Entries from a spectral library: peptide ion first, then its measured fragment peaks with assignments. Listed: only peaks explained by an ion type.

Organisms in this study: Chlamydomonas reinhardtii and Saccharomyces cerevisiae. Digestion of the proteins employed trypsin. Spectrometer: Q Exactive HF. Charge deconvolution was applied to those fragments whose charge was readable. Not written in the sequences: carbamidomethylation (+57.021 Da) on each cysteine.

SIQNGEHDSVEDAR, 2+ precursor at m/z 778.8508
-----
- (110.07 67) H immonium
- (158.09 37) y1-NH3
- (173.13 307) a2
- (175.12 162) y1
- (201.12 151) b2
- (243.11 66) int(QN)
- (246.16 999) y2
- (300.13 22) int(QNG)
- (329.18 42) b3
- (361.18 47) y3
- (490.23 93) y4
- (557.74 26) y10++
- (589.29 51) y5
- (614.76 45) y11++
- (669.79 97) y12-H2O++
- (676.33 199) y6
- (678.78 52) y12++
- (770.34 87) p-NH3++
- (791.36 191) y7
- (928.41 325) y8
- (1057.44 56) y9
- (1114.48 214) y10
- (1228.52 248) y11
- (1311.55 135) b12
- (1339.55 364) y12-NH3
-----
Estimated probability: 0.99

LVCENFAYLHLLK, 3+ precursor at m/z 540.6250
-----
- (120.08 916) F immonium
- (129.10 477) y1-H2O
- (130.09 170) y1-NH3
- (133.04 259) C(cam) immonium
- (136.08 353) Y immonium
- (147.11 276) y1
- (185.17 999) a2
- (187.15 61) y3++
- (213.16 237) b2
- (260.20 155) y2
- (364.23 102) int(LHL)
- (373.28 127) y3
- (404.12 250) int(CEN)
- (414.21 135) int(YLH)
- (510.34 328) y4
- (527.30 96) int(YLHL)
- (551.19 61) int(CENF)
- (616.28 61) b5
- (623.43 152) y5
- (695.85 36) y11-NH3++
- (786.49 424) y6
- (857.52 383) y7
- (1004.59 172) y8
- (1118.63 240) y9
- (1247.66 75) y10
-----
Estimated probability: 0.99